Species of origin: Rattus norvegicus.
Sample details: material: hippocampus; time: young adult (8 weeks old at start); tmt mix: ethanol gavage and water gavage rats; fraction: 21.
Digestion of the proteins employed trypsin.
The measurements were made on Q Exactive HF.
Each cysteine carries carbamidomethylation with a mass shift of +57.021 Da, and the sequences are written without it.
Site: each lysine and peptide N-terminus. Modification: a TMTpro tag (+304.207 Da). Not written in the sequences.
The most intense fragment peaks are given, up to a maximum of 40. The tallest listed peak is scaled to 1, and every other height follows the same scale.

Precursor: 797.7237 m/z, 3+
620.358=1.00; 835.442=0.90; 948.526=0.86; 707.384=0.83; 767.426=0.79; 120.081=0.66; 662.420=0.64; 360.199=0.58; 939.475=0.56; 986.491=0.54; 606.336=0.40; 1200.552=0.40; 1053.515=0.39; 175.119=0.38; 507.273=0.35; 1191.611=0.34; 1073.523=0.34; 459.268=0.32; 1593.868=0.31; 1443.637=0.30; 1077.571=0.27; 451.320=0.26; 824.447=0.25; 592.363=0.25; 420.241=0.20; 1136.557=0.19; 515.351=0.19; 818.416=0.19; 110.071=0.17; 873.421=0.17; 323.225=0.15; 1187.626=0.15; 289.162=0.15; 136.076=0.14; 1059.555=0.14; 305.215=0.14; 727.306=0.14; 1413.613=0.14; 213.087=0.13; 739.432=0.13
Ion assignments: y1 (175.119), y2 (289.162), y3 (360.199), y4 (459.268), y5 (606.336), y6 (707.384), y7 (835.442), y8 (948.526), y9 (1077.571), y10 (1191.611), b1 (420.241), b2 (507.273), b3 (620.358), b4 (767.426), b5 (824.447), b6 (939.475), b7 (1053.515), b8 (1200.552), b10 (1443.637), y7-NH3 (818.416), y9-H2O (1059.555), b8-CH4SO (1136.557), a3 (592.363), a4 (739.432), imm. F (120.081), whole tag (305.215)
Peptide: DSIFGDNM(+15.99)NELQTFVANR, very high
Modified residues: oxidation on M8 | Formula: C96[13C]7H160N26[15N]2O35S | Monoisotopic mass: 2390.1497 Da | Intensity explained: 76% | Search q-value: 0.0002 | Order not shown by the fragments: none